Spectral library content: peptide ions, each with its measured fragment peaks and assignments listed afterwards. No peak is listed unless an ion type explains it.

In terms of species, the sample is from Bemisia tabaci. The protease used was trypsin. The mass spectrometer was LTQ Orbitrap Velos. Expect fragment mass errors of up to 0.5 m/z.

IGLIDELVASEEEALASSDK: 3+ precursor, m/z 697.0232
436.4	585	y4
437.4	108	y4 isotope
475.2	49	y9++
489.3	71	y5-H2O
507.2	529	y5
508.3	88	y5 isotope
561.8	44	b11-H2O++
583.5	52	y11++
618.9	140	y12++
620.3	281	y6
621.4	83	y6 isotope
641.4	66	b6
659.3	59	y13-H2O++
668.8	57	y13++
673.4	53	y7-H2O
691.3	58	y7
735.5	555	b14++
754.4	128	b7
755.4	55	b7 isotope
792.1	750	b15++
820.4	132	y8
827.6	999	b16++
853.5	428	b8
854.4	176	b8 isotope
871.1	405	b17++
924.5	274	b9
925.5	119	b9 isotope
949.3	128	y9
993.5	50	b10-H2O
1011.4	69	b10
1140.4	58	b11
1236.4	52	y12
1469.6	119	b14
1470.5	104	b14 isotope
How sure: high